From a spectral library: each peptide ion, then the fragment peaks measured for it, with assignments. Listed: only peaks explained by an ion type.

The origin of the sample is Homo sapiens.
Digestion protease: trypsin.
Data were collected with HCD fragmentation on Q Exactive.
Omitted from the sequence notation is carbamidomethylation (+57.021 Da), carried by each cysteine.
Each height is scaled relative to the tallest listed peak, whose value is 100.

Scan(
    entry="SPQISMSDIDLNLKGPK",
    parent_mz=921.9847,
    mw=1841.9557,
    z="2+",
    moz=[101.071, 129.102, 157.097, 185.092, 214.155, 226.118, 242.149, 244.165, 295.140, 301.186, 313.150, 339.202, 398.239, 408.223, 426.233, 429.281, 456.243, 495.255, 513.266, 542.365, 626.295, 644.311, 656.407, 769.490, 820.934, 821.432, 846.360, 878.467, 878.967, 884.517, 912.977, 997.601, 1112.628, 1199.660, 1330.700, 1399.720, 1400.718, 1417.731, 1530.814, 1641.854, 1658.875],
    relInt=[85, 10, 20, 14, 11, 27, 7, 7, 13, 28, 48, 11, 21, 8, 33, 19, 4, 12, 14, 9, 7, 4, 14, 23, 3, 9, 5, 8, 9, 23, 4, 22, 18, 54, 34, 6, 8, 100, 28, 5, 6],
    annotation=["immonium Q", "y1-H2O", "a2", "b2", "internal-QI-CO", "internal-PQ", "internal-QI", "y2", "b3-H2O", "y3", "b3", "internal-PQI", "a4", "b4-H2O", "b4", "y4", "internal-IDLN", "b5-H2O", "b5", "y5", "b6-H2O", "b6", "y6", "y7", "y15-H2O++", "y15-NH3++", "b8", "y16++", "y16++ isotope", "y8", "precursor-H2O++", "y9", "y10", "y11", "y12", "y13-H2O", "y13-H2O isotope", "y13", "y14", "y15-NH3", "y15"]
)
ID confidence: 99%

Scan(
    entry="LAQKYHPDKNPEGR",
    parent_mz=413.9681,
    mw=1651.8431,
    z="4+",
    moz=[101.071, 110.071, 136.075, 157.133, 158.092, 175.119, 185.128, 200.102, 213.087, 229.621, 232.140, 257.161, 301.129, 304.821, 341.181, 343.172, 350.690, 361.182, 429.223, 440.225, 448.216, 455.224, 456.729, 458.235, 513.925, 525.259, 572.277, 606.789, 670.836, 700.372, 815.398, 912.450],
    relInt=[11, 22, 12, 33, 7, 16, 13, 12, 7, 43, 42, 8, 21, 9, 9, 7, 9, 25, 9, 7, 9, 13, 42, 100, 15, 12, 28, 9, 25, 21, 13, 46],
    annotation=["immonium Q", "immonium H", "immonium Y", "a2", "y1-NH3", "y1", "b2", "internal-AQ", "internal-PD", "y4++", "y2", "internal-QK", "internal-YH", "y8+++", "internal-PDK", "y3-H2O", "y6++", "y3", "internal-KYH", "y4-H2O", "y8-NH3++", "internal-PDKN", "y8++", "y4", "y13+++", "y9++", "y5", "y10++", "y11++", "y6", "y7", "y8"]
)
ID confidence: 99%

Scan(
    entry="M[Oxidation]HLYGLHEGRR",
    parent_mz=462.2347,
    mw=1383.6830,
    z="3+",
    moz=[110.071, 112.087, 136.075, 157.108, 175.119, 194.624, 221.103, 223.155, 251.150, 257.106, 285.101, 319.161, 327.674, 334.189, 371.214, 388.241, 398.184, 404.212, 412.727, 413.223, 440.901, 456.561, 485.254, 485.746, 494.258, 500.256, 517.285, 541.794, 542.287, 550.800, 619.329, 637.314, 654.341, 667.357, 731.352, 807.422],
    relInt=[36, 4, 6, 3, 21, 11, 35, 7, 8, 4, 14, 5, 7, 6, 3, 5, 5, 3, 16, 30, 18, 3, 4, 9, 61, 5, 5, 6, 11, 100, 20, 4, 3, 3, 3, 4],
    annotation=["immonium H", "immonium R-NH3", "immonium Y", "y1-H2O", "y1", "y3++", "b2-CH4SO", "internal-HL-CO", "internal-HL", "a2", "b2", "y5-NH3++", "y5++", "b3-CH4SO", "y3-NH3", "y3", "b3", "y7-NH3++", "y7++", "y10+++", "precursor-CH4SO+++", "precursor-NH3+++", "y8-H2O++", "y8-NH3++", "y8++", "y4-NH3", "y4", "y9-H2O++", "y9-NH3++", "y9++", "y10++", "y5-NH3", "y5", "b6-CH4SO", "b6", "y7-NH3"]
)
ID confidence: 99%

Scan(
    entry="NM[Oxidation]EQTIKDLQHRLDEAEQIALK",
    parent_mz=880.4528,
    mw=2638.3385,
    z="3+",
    moz=[101.071, 129.102, 130.086, 147.112, 198.087, 260.196, 262.085, 327.129, 331.233, 391.127, 444.317, 519.188, 602.221, 711.884, 793.426, 832.458, 842.437, 859.118, 874.447, 874.778, 889.971, 901.497, 954.019, 976.437, 1010.564, 1034.487, 1061.084, 1090.009, 1098.517, 1116.601, 1125.116, 1155.058, 1181.126, 1189.634, 1190.586, 1247.115],
    relInt=[7, 28, 21, 37, 10, 27, 30, 9, 24, 13, 7, 7, 7, 8, 7, 30, 12, 100, 12, 38, 22, 10, 32, 11, 18, 17, 32, 11, 35, 14, 17, 10, 11, 29, 19, 8],
    annotation=["immonium Q", "y1-H2O", "y1-NH3", "y1", "b2-CH4SO", "y2", "b2", "b3-CH4SO", "y3", "b3", "y4", "b4", "b5-H2O", "y12++", "y20+++", "y14++", "y21+++", "precursor-CH4SO+++", "precursor-H2O+++", "precursor-NH3+++", "y15++", "y8", "y16++", "b8", "y17++", "b17++", "y18++", "b18-NH3++", "b18++", "y19-NH3++", "y19++", "b19++", "y20-NH3++", "y20++", "b20++", "b21++"]
)
ID confidence: 99%